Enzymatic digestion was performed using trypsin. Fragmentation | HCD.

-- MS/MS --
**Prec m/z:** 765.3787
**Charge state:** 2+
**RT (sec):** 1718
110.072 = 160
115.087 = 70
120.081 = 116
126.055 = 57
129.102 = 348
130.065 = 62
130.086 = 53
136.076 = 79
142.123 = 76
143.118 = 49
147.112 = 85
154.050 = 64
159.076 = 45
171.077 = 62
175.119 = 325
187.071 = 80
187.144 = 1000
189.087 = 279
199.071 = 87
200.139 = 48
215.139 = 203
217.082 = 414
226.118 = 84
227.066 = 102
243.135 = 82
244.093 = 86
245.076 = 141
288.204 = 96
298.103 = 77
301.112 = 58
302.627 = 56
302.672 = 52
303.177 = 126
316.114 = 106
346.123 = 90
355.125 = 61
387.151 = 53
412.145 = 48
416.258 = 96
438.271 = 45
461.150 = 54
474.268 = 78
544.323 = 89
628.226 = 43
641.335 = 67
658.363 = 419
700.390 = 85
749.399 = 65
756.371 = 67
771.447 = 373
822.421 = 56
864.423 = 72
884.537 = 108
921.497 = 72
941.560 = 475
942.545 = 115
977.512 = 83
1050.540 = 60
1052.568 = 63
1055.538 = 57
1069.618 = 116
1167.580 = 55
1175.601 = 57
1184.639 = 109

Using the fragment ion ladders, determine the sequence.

Precursor m/z = 765.3787, charge = 2+, neutral mass = 1528.743 Da.

y series read C-terminus first; origin at water plus a proton (19.018):
y1 175.119: +156.101 = R
y2 303.177: +128.058 = Q
y3 416.258: +113.081 = L/I
y4 544.323: +128.065 = Q
y5 658.363: +114.040 = N
y6 771.447: +113.084 = L/I
y7 884.537: +113.090 = L/I
y8 941.560: +57.023 = G
y9 1069.618: +128.058 = Q
y10 1184.639: +115.021 = D
Whole peptide (MH+) minus the last y ion: 345.11 = residues left unassigned

With a proton (1.007) as the starting point, the b ladder from the N-terminus reads:
b2 217.082: +216.075 = a gap that may be D + T, or E + S (this step gives no order)
b3 346.123: +129.041 = E
b4 461.150: +115.027 = D

These singly charged ions give only part of the sequence: <216.075>EDQGLLNQLQR. L is written for L/I.

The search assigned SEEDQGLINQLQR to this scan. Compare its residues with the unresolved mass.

- SE: calculated 216.075, observed 216.075
The whole peptide comes to 1528.748 Da, against 1528.743 measured.

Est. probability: 0.99
Identified fragments:
175.119  y1+ +R
303.177  y2+ +Q
416.258  y3+ +L
544.323  y4+ +Q
658.363  y5+ +N
771.447  y6+ +I
884.537  y7+ +L
941.560  y8+ +G
1069.618  y9+ +Q
1184.639  y10+ +D
217.082  b2+ +SE
346.123  b3+ +E
461.150  b4+ +D
641.335  y5-NH3+
1052.568  y9-NH3+
199.071  b2-H2O+
628.226  b6-H2O+
189.087  a2+
756.371  p-H2O++
227.066  int. ED-H2O
244.093  int. DQ
245.076  int. ED
301.112  int. DQG